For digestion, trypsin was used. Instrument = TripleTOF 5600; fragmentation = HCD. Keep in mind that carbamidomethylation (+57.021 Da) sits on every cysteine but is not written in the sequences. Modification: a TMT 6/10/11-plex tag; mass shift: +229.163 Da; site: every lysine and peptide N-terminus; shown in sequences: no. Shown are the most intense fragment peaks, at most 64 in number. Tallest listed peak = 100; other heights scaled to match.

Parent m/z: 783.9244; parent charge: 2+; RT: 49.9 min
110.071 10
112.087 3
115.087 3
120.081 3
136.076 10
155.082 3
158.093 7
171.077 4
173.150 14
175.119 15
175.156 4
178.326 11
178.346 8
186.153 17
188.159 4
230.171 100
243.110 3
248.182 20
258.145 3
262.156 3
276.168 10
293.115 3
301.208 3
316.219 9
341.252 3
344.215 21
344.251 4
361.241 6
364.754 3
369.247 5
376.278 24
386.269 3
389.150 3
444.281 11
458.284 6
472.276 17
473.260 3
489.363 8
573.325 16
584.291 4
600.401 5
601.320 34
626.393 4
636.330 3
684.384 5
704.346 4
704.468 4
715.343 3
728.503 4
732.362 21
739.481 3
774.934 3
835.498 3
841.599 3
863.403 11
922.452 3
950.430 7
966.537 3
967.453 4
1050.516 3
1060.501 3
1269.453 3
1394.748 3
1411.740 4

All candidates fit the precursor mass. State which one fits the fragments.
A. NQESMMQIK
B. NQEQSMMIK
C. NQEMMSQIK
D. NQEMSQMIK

The answer is C.

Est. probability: 99%
Assigned peaks: {"376.28": "y1", "489.36": "y2", "835.50": "y5", "966.54": "y6", "344.22": "b1", "472.28": "b2", "601.32": "b3", "732.36": "b4", "863.40": "b5", "950.43": "b6", "600.40": "y3-NH3", "584.29": "b3-NH3", "715.34": "b4-NH3", "316.22": "a1", "444.28": "a2", "573.33": "a3", "389.15": "internal QEM", "230.17": "cleaved tag"}